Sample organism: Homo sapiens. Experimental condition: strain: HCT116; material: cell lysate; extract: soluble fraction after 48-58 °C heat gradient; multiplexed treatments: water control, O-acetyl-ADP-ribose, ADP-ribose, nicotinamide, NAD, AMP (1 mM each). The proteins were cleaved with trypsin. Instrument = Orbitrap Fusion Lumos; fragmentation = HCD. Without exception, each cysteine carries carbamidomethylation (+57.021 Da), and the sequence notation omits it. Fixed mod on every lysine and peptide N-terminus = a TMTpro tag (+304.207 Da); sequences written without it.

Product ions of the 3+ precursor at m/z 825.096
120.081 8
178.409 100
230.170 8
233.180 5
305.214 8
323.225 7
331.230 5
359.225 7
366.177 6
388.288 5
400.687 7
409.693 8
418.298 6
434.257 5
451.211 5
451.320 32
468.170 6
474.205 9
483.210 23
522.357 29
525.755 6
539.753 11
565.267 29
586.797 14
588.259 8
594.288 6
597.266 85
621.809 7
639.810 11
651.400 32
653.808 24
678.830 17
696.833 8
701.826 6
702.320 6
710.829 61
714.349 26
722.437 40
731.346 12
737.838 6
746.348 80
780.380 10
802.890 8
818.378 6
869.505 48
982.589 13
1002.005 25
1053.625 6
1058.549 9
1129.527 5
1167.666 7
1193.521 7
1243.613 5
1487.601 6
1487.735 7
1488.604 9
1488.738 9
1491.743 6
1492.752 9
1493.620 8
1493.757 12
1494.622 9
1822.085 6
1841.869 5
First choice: ECHSM(ox)LDINALFAEAK
Probability correct: 0.99
Mods: oxidation on M5
Molecular formula: C95[13C]14H175N23[15N]4O33S2
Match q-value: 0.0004
Protein match: Biogenesis of lysosome-related organelles complex 1 subunit 6 (BLOC1S6, Q9UL45)
Position in protein: 94-109
Observed mass: 2472.266 Da
Residues whose order the peaks leave open: none
Assigned peaks:
451.320 y1+ +K
522.357 y2+ +A
651.400 y3+ +E
722.437 y4+ +A
869.505 y5+ +F
982.589 y6+ +L
1053.625 y7+ +A
1167.666 y8+ +N
434.257 b1+ +E
594.288 b2+ +C
731.346 b3+ +H
366.177 b3++
818.378 b4+ +S
409.693 b4++
483.210 b5++ +M(ox)
539.753 b6++ +L
1193.521 b7+ +D
597.266 b7++
653.808 b8++ +I
710.829 b9++ +N
746.348 b10++ +A
802.890 b11++ +L
400.687 b4-H2O++
474.205 b5-H2O++
1129.527 b7-CH4SO+
588.259 b7-H2O++
701.826 b9-H2O++
702.320 b9-NH3++
737.838 b10-NH3++
120.081 imm. F
305.214 intact tag